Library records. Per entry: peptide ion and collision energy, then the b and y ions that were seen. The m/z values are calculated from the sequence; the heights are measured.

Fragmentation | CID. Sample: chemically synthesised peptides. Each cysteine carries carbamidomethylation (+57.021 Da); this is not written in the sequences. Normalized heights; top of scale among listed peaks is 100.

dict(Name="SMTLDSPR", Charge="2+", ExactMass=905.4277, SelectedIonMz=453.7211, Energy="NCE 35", ms2=[(175.119,2,"y1"),(219.080,32,"b2"),(272.172,5,"y2"),(294.161,1,"y5^2+"),(320.127,14,"b3"),(344.685,12,"y6^2+"),(359.204,13,"y3"),(410.205,2,"y7^2+"),(433.212,10,"b4"),(474.231,33,"y4"),(548.238,8,"b5"),(587.315,24,"y5"),(635.271,3,"b6"),(688.362,100,"y6"),(732.323,1,"b7"),(819.403,1,"y7")])

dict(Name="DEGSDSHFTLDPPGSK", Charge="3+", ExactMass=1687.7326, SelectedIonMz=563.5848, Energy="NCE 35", ms2=[(234.145,1,"y2"),(243.140,1,"y5^2+"),(245.077,17,"b2"),(291.166,1,"y3"),(300.653,1,"y6^2+"),(302.098,2,"b3"),(357.195,3,"y7^2+"),(364.628,1,"b7^2+"),(388.219,1,"y4"),(389.130,2,"b4"),(407.719,1,"y8^2+"),(438.162,1,"b8^2+"),(485.272,32,"y5"),(488.686,3,"b9^2+"),(504.157,2,"b5"),(545.228,12,"b10^2+"),(549.783,1,"y10^2+"),(591.189,1,"b6"),(593.299,14,"y11^2+"),(600.299,8,"y6"),(602.741,19,"b11^2+"),(650.812,6,"y12^2+"),(651.268,3,"b12^2+"),(694.328,8,"y13^2+"),(713.383,10,"y7"),(722.839,100,"y14^2+"),(728.248,2,"b7"),(728.305,2,"b14^2+"),(771.821,1,"b15^2+"),(787.360,1,"y15^2+"),(814.430,2,"y8"),(875.317,1,"b8"),(961.499,3,"y9"),(976.364,1,"b9"),(1089.448,1,"b10"),(1098.558,1,"y10"),(1204.475,1,"b11")])

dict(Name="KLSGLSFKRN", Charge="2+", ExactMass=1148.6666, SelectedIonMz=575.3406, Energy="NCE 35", ms2=[(242.186,10,"b2"),(250.166,1,"b5^2+"),(289.162,8,"y2"),(326.182,2,"y5^2+"),(329.218,6,"b3"),(367.216,1,"b7^2+"),(382.724,2,"y6^2+"),(386.240,3,"b4"),(411.235,5,"y7^2+"),(417.257,9,"y3"),(431.263,1,"b8^2+"),(454.751,60,"y8^2+"),(499.324,17,"b5"),(509.314,87,"b9^2+"),(511.293,96,"y9^2+"),(564.325,13,"y4"),(586.356,5,"b6"),(651.357,44,"y5"),(733.424,6,"b7"),(764.441,11,"y6"),(821.463,24,"y7"),(861.519,11,"b8"),(908.495,100,"y8"),(1017.620,4,"b9"),(1021.579,29,"y9")])